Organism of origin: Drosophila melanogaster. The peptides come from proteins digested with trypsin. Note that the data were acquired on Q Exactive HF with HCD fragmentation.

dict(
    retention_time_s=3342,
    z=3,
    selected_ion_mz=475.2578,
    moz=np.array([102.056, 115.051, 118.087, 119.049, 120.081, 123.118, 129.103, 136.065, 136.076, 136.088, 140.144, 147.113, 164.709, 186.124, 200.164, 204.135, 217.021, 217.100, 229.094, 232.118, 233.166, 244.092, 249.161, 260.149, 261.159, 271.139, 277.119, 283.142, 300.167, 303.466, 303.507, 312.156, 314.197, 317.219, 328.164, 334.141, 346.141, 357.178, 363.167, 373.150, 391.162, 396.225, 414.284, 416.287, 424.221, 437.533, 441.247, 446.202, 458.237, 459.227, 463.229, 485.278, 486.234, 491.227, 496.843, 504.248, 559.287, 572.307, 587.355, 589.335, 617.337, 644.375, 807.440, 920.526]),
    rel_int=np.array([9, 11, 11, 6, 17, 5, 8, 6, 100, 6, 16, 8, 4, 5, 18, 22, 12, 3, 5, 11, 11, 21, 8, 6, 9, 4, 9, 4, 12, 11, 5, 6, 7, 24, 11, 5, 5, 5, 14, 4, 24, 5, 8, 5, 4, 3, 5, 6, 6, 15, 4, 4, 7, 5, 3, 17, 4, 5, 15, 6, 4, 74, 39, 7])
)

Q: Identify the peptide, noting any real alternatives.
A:
- GGEFILYGGNVLGK - 0.99

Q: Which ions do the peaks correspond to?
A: 102.056: immonium E, 115.051: b2, 120.081: immonium F, 129.103: y1-H2O, 136.076: immonium Y, 147.113: y1, 186.124: y2-H2O, 204.135: y2, 229.094: int. GGN, 233.166: int. FI-CO, 244.092: b3, 261.159: int. FI, 271.139: int. GNV, 277.119: int. EF, 317.219: y3, 328.164: int. GGNV, 334.141: int. GEF, 363.167: a4, 373.150: b4-H2O, 391.162: b4, 416.287: y4, 486.234: b5-H2O, 504.248: b5, 587.355: y6, 589.335: a6, 617.337: b6, 644.375: y7, 807.440: y8, 920.526: y9

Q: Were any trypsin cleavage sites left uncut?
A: Zero missed sites.